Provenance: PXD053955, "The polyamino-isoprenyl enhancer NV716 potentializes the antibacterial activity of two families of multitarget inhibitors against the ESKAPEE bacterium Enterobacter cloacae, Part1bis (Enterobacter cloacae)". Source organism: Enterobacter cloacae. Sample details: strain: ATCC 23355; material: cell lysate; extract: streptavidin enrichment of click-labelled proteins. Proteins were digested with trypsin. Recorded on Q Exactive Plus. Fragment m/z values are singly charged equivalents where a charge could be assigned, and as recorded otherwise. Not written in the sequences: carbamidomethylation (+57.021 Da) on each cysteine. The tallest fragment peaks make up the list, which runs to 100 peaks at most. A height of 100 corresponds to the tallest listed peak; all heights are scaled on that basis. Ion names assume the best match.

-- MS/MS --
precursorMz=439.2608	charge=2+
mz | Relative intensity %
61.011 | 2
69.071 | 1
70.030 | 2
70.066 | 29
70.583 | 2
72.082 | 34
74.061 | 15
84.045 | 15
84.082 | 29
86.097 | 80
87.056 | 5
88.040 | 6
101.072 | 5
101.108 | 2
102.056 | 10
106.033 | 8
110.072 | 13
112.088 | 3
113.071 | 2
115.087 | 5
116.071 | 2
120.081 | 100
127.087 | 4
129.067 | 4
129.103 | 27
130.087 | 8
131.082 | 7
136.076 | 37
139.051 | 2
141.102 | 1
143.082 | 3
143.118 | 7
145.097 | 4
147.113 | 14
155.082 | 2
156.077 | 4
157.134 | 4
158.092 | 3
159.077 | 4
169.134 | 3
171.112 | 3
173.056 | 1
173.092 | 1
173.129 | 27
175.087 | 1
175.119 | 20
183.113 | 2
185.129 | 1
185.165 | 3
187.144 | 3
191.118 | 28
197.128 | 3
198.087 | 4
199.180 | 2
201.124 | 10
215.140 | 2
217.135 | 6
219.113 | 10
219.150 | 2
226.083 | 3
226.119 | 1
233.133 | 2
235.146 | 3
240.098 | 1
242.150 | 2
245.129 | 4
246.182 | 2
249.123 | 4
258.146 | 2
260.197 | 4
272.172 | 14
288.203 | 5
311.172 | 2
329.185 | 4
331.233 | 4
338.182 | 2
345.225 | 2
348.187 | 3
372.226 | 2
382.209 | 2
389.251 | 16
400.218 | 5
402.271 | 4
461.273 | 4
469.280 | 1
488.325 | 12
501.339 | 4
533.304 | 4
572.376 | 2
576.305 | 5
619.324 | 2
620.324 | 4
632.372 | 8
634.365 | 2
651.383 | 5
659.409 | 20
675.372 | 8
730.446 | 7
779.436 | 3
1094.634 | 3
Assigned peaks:
m/z 120.081: F immonium
m/z 86.097: L/I immonium
m/z 72.082: V immonium
m/z 84.082: K-NH3 immonium
m/z 191.118: a2
m/z 129.103: y1-H2O
m/z 659.409: y7
m/z 147.113: y1
m/z 219.113: b2
m/z 130.087: y1-NH3
m/z 730.446: y8
m/z 402.271: y4
m/z 501.339: y5
m/z 331.233: y3
m/z 260.197: y2
m/z 572.376: y6
m/z 258.146: int SAV
m/z 101.108: K immonium
m/z 242.150: int AVA
ID: FASAVAALK
Certainty: 99%
Also possible: none in contention
Modified residues: none
Elemental formula: C41H68N10O11
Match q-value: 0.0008